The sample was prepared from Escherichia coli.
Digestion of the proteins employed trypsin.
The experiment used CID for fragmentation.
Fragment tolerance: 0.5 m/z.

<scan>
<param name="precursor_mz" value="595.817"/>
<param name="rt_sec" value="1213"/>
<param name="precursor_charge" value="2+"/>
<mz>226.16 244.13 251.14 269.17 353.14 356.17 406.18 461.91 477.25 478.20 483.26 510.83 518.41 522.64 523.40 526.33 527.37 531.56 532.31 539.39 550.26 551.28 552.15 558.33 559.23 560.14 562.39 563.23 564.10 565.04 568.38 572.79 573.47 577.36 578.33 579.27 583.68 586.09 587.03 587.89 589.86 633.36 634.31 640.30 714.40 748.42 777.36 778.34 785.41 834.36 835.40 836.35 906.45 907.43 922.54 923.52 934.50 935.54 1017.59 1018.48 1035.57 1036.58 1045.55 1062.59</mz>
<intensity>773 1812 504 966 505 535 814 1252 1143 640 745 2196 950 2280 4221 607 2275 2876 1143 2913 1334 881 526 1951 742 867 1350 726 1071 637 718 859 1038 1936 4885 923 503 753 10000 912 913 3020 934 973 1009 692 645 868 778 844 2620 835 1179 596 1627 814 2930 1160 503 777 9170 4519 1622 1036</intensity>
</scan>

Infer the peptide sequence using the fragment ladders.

The precursor's neutral mass is 1189.619 Da, given m/z 595.817 and charge 2+.

Reading from the C-terminal end, the y series starts at water plus a proton (19.018):
y2 269.17: +250.15 = a mass that would fit H + L/I, or S + Y
y3 406.18: +137.01 = H
y4 477.25: +71.07 = A
y ion 633.36: +156.11 = a mass that would fit R, or G + V
y ion 748.42: +115.06 = D
y ion 835.40: +86.98 = S
y ion 934.50: +99.10 = V
y ion 1062.59: +128.09 = K/Q
End of the y ladder to MH+: 128.04 = K/Q

From the N-terminus, the b series, with one proton (1.007) as its origin:
b ion 356.17: +355.16 = residues left unassigned
b ion 558.33: +202.16 = a mass that would fit A + M, or D + S, or T + T
b ion 714.40: +156.07 = a mass that would fit R, or G + V
b ion 785.41: +71.01 = A
b ion 922.54: +137.13 = H
b ion 1035.57: +113.03 = L/I
Going from the last b ion to the whole peptide (MH+ minus water): 137.05 = H

Reading, N- to C-terminus: (K/Q)(K/Q)VSD[156.07 Da]AHLH (unresolved stretches are given as masses). L stands for leucine or isoleucine, which have the same mass.

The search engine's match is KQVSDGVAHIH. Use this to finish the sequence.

The gap of 156.07 is GV, calculated 156.090.
Calculated mass 1189.620 Da; observed 1189.619 Da.

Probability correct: 99%
Peak identities:
| m/z | ion |
|---|---|
| 251.14 | y(2)-H2O |
| 269.17 | y(2) |
| 356.17 | b(3) |
| 406.18 | y(3) |
| 461.91 | b(9)^2 |
| 477.25 | y(4) |
| 518.41 | b(10)^2 |
| 558.33 | b(5) |
| 559.23 | b(5) 13C |
| 587.03 | parent-H2O^2 |
| 633.36 | y(6) |
| 634.31 | y(6) 13C |
| 714.40 | b(7) |
| 748.42 | y(7) |
| 785.41 | b(8) |
| 835.40 | y(8) |
| 836.35 | y(8) 13C |
| 922.54 | b(9) |
| 923.52 | b(9) 13C |
| 934.50 | y(9) |
| 935.54 | y(9) 13C |
| 1017.59 | b(10)-H2O |
| 1018.48 | b(10)-NH3 |
| 1035.57 | b(10) |
| 1036.58 | b(10) 13C |
| 1045.55 | y(10)-NH3 |
| 1062.59 | y(10) |